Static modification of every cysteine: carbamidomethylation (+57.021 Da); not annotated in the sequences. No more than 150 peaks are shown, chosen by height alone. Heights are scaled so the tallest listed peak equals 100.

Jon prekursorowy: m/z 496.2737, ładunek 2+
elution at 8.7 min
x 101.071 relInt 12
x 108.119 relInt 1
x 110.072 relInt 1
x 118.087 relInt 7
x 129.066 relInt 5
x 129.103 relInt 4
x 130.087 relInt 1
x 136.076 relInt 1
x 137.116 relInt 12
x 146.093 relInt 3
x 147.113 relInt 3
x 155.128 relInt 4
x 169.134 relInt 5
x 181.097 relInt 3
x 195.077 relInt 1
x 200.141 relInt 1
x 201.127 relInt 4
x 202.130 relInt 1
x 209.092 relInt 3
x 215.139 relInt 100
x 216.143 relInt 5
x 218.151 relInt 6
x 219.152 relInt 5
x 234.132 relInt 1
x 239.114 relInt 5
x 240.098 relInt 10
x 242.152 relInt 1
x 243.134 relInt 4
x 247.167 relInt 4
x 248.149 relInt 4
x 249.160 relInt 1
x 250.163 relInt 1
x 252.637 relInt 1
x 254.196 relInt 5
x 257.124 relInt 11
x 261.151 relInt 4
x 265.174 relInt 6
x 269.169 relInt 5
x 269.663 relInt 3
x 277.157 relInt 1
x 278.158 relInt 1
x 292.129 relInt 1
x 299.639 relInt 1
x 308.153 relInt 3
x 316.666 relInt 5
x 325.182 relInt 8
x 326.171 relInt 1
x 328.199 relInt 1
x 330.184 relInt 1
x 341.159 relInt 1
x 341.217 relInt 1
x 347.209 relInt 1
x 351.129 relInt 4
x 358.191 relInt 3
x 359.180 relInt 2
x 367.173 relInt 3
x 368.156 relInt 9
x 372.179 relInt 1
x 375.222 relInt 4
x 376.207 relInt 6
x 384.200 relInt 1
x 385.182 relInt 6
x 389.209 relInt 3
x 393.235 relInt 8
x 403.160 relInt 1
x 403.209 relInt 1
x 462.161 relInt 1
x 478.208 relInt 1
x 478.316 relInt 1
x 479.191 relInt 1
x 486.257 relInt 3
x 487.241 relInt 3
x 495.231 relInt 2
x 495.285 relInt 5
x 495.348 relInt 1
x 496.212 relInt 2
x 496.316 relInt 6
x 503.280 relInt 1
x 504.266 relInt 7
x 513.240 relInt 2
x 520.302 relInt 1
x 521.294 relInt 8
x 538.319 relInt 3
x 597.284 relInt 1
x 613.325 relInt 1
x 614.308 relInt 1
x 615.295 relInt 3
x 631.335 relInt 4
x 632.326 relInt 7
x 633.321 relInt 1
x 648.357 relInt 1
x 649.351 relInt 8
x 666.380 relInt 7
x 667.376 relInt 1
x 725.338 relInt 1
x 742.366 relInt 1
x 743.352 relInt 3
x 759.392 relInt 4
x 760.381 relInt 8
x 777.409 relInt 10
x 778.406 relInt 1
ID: K(+8.01)QQQQQPV
Probability correct: 0.99
Close rivals: -
Mods: a heavy SILAC label on K1 | Elemental formula: C35[13C]6H70N12[15N]2O14 | Calculated mass: 990.5338 Da | Precursor error: -1.0 ppm | Matched intensity: 58% | Bonds covered: 6 of 7 | Protein: DNA-directed RNA polymerase I subunit RPA34 (POLR1G, O15446) | Residues: 503-510
Assigned peaks: 101.071 imm Q, 118.087 y1, 215.139 y2, 216.143 y2 isotope, 247.167 b2-H2O, 248.149 b2-NH3, 252.637 b4-NH3^2+, 257.124 internal-QQ, 261.151 b4^2+, 265.174 b2, 316.666 b5-NH3^2+, 325.182 b5^2+, 326.171 y3-NH3, 375.222 b3-H2O, 376.207 b3-NH3, 385.182 internal-QQQ, 389.209 b6^2+, 393.235 b3, 503.280 b4-H2O, 504.266 b4-NH3, 513.240 internal-QQQQ, 521.294 b4, 631.335 b5-H2O, 632.326 b5-NH3, 649.351 b5, 759.392 b6-H2O, 760.381 b6-NH3, 777.409 b6, 778.406 b6 isotope

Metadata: The sample under study is from Homo sapiens. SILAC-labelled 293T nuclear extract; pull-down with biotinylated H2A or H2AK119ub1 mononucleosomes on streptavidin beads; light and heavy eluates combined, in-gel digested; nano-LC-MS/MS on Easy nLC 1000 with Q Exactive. Sample conditions: strain: HEK293T; material: nuclear extract pull-down; extract: mononucleosome pull-down, in-gel digest; bait: H2AK119ub1 mononucleosome and unmodified H2A mononucleosome mixed. Digestion protease: trypsin. Instrument: Q Exactive; fragmentation: HCD.